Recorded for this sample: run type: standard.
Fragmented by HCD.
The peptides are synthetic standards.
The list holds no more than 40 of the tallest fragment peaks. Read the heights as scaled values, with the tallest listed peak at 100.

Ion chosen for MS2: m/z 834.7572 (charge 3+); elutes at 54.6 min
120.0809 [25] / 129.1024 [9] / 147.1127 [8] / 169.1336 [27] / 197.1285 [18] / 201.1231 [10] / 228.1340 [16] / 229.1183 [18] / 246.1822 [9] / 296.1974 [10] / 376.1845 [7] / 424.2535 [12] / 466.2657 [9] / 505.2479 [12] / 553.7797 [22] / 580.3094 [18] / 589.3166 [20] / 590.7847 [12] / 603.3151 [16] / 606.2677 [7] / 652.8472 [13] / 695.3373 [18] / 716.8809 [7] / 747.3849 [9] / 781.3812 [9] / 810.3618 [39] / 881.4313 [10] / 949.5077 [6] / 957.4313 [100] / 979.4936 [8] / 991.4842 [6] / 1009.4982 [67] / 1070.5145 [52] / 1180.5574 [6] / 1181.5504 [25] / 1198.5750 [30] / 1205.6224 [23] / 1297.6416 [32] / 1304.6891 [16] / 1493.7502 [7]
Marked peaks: y1 147.1127 | y2 246.1822 | y4 466.2657 | y5 580.3094 | y6 695.3373 | y7 810.3618 | y8 957.4313 | y9 1070.5145 | y10 1198.5750 | y11 1297.6416 | y13 1493.7502 | y13++ 747.3849 | b2 229.1183 | b3 376.1845 | b8 1009.4982 | b8++ 505.2479 | b9++ 553.7797 | b10 1205.6224 | b10++ 603.3151 | b11 1304.6891 | b11++ 652.8472 | b12++ 716.8809 | y1-H2O 129.1024 | y10-H2O 1180.5574 | y10-NH3 1181.5504 | y10-H2O++ 590.7847 | b8-H2O 991.4842 | a2 201.1231 | int. PV-CO 169.1336 | int. PV 197.1285 | int. VQ 228.1340 | int. PVV 296.1974 | int. QPVV 424.2535 | F immonium 120.0809
Putative IDs:
#1 LDFTEKFQPVVQLFDDNGYVK (confidence 99%)
Mods: none | Chemical formula: C117H172N26O35 | Observed mass: 2501.250 Da | Stretches of unproven order: L1-D2, T4-Q8, G18-Y19